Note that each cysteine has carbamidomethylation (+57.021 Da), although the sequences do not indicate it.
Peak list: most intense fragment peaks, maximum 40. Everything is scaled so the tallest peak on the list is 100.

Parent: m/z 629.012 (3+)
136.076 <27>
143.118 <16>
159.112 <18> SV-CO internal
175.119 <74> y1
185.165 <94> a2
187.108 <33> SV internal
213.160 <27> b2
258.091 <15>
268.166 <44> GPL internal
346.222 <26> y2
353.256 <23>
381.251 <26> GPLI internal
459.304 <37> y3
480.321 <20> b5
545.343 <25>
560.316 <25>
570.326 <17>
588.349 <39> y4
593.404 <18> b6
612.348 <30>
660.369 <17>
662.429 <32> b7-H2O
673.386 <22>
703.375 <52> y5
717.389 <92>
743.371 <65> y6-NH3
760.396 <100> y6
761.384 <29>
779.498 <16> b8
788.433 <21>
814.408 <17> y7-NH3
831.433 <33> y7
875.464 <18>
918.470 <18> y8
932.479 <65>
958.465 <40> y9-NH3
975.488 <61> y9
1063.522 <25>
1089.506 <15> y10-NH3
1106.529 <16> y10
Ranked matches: {"LVGPLISVMGSAGDELK(+43.01)R": 0.90}
PTMs: carbamylation on K17; Matched intensity: 66%; Protein: Alanine--tRNA ligase (alaS, A0A7H8UDQ4); Location: 334-351; Residues whose order the peaks leave open: L1-V2, G3-L5, S7-V8

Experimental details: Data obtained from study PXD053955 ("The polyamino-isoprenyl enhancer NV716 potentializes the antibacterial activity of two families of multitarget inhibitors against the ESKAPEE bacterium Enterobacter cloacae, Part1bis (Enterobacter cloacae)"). The biological material was derived from Enterobacter cloacae. Recorded for this sample: strain: ATCC 23355; material: cell lysate; extract: streptavidin enrichment of click-labelled proteins. Protease for the digest: trypsin. Mass spectrometer: Q Exactive Plus. The peak lists were processed by MaxQuant, which moves fragments of known charge to their 1+ m/z.